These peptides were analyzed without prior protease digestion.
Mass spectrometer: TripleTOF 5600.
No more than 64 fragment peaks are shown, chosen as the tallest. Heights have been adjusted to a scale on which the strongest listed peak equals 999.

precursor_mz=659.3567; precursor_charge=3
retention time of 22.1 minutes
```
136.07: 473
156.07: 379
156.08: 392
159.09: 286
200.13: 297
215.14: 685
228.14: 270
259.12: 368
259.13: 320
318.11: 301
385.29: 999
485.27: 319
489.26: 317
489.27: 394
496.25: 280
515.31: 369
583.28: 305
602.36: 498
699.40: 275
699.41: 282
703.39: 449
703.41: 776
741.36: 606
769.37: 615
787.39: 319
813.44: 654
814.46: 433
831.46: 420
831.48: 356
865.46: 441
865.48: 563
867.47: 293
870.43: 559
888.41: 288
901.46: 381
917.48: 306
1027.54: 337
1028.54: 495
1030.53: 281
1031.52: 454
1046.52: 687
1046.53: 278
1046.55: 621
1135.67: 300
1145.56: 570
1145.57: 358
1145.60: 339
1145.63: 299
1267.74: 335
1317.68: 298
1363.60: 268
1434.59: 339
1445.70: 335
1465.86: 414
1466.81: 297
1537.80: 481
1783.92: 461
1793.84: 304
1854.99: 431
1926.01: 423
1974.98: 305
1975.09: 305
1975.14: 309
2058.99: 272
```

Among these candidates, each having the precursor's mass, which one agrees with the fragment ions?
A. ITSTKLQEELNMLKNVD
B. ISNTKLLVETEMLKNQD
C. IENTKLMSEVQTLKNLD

It's C: IENTKLMSEVQTLKNLD.

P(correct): 99%
Fragment matches:
| m/z | ion |
|---|---|
| 215.14 | a2 |
| 489.27 | y4 |
| 602.36 | y5 |
| 699.40 | b6 |
| 703.39 | y6 |
| 831.46 | y7 |
| 865.46 | b15^2+ |
| 867.47 | y15^2+ |
| 917.48 | b8 |
| 1046.52 | b9 |
| 1145.57 | b10 |